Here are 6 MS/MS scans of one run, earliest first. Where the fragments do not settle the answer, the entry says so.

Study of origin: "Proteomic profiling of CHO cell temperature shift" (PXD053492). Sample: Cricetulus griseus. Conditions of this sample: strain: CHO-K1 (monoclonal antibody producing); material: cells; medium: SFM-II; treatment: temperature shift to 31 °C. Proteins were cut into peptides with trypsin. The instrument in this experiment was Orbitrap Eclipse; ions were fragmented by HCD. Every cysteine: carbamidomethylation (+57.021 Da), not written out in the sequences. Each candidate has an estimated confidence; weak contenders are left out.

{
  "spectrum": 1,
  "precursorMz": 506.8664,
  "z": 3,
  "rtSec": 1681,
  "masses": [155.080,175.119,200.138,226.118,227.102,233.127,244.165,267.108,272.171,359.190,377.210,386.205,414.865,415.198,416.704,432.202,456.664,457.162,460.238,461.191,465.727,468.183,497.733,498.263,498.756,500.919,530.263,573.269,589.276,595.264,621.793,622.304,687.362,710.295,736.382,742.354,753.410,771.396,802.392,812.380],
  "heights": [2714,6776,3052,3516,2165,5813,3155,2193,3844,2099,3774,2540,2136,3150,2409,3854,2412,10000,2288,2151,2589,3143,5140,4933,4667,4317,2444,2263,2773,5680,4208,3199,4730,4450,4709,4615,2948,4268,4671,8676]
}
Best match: EHNSPDEDYCPR - 99%
Peaks accounted for:
- y1, 175.119
- y2, 272.171
- y3, 432.202
- y4, 595.264
- y5, 710.295
- b2, 267.108
- b4, 468.183

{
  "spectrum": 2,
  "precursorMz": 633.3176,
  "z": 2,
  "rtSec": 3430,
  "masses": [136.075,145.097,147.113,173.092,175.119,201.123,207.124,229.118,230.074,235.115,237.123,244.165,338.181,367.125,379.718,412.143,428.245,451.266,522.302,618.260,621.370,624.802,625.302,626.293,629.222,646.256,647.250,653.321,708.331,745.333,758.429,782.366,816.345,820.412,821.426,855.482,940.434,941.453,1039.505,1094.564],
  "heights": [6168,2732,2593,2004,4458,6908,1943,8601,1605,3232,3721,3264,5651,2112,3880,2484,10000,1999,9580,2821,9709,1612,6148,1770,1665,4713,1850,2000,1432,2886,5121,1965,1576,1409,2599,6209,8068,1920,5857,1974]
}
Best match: TASSVIELSCAK - 90%
Peaks accounted for:
- y1, 147.113
- y7, 820.412
- b2, 173.092
- y2-NH3, 201.123
- a2, 145.097
- precursor-NH3^2+, 624.802

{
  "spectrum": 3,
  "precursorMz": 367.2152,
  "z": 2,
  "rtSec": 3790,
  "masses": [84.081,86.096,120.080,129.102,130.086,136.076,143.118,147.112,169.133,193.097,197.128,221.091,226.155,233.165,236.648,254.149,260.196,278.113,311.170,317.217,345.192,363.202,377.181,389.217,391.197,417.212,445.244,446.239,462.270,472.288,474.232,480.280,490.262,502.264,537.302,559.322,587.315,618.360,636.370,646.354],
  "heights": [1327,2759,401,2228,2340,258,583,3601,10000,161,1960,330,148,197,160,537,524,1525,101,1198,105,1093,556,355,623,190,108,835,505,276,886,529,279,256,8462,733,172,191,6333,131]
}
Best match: MTLAGIK - 35% / TLMGALK - 15%
Another sequence also explains some of the peaks.
Peaks accounted for (top candidate):
- y1, 147.112
- y2, 260.196
- y3, 317.217
- b4, 417.212
- b5, 474.232
- b6, 587.315
- y1-H2O, 129.102
- y1-NH3, 130.086
- a4, 389.217
- a5, 446.239
- a6, 559.322
- immonium K-NH3, 84.081
- immonium L/I, 86.096

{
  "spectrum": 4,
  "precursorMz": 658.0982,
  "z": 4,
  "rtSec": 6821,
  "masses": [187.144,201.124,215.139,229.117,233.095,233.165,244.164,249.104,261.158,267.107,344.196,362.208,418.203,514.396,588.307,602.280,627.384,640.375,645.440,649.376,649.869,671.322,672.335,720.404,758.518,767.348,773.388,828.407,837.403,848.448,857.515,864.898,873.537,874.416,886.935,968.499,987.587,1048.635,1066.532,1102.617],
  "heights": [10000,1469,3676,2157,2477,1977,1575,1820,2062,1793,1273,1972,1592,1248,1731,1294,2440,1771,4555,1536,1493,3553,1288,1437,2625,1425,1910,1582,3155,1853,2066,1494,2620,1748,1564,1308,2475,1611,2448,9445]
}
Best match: EKLILPYVELDLHSYDLGIENR - 90%
Peaks accounted for:
- y3, 418.203
- y5, 588.307
- y9, 1066.532
- y10^2+, 602.280
- y14^2+, 837.403
- y15^2+, 886.935
- b7, 857.515
- y14-H2O^2+, 828.407

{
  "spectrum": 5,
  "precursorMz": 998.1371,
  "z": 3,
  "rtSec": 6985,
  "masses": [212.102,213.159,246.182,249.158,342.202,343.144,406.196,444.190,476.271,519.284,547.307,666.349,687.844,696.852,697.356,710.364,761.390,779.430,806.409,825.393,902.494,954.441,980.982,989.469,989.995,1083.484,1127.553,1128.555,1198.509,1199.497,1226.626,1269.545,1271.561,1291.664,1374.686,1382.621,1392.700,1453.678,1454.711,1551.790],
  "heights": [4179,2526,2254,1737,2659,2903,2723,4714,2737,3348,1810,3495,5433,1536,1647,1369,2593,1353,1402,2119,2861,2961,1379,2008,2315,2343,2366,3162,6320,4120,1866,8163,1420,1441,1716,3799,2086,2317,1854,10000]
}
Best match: VLEVAKDFPEYTFAIADEEDYATEVK - 90%
Peaks accounted for:
- y2, 246.182
- y4, 476.271
- y5, 547.307
- y6, 710.364
- y7, 825.393
- y8, 954.441
- y9, 1083.484
- y10, 1198.509
- y11, 1269.545
- y12, 1382.621
- y13, 1453.678
- b2, 213.159
- b3, 342.202
- b8, 902.494
- b11, 1291.664
- b12, 1392.700
- b12^2+, 696.852
- b12-H2O, 1374.686
- b12-H2O^2+, 687.844
- b13-H2O^2+, 761.390
- b12^2+ isotope, 697.356

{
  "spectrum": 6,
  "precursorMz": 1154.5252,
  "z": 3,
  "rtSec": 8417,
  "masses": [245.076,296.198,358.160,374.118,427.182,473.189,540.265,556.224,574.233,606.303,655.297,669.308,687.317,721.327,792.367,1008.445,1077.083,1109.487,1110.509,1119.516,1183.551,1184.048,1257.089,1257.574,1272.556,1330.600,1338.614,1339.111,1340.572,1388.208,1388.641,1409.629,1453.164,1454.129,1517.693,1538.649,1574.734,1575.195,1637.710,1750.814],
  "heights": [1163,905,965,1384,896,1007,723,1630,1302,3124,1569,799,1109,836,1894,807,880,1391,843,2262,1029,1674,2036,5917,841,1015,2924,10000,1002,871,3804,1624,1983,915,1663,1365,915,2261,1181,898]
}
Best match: LSIDEEVYFENLMQLVEHYTTDADGLCTR - 99%
Peaks accounted for:
- y5, 606.303
- y6, 721.327
- y7, 792.367
- y9, 1008.445
- y10, 1109.487
- y11, 1272.556
- y12, 1409.629
- y13, 1538.649
- y14, 1637.710
- y15, 1750.814
- y20^2+, 1183.551
- y21^2+, 1257.089
- y22^2+, 1338.614
- b6, 687.317
- y19-NH3^2+, 1110.509
- b3-H2O, 296.198
- b5-H2O, 540.265
- b6-H2O, 669.308
- IDE internal, 358.160
- DEE internal, 374.118
- DEEV internal, 473.189
- y20^2+ isotope, 1184.048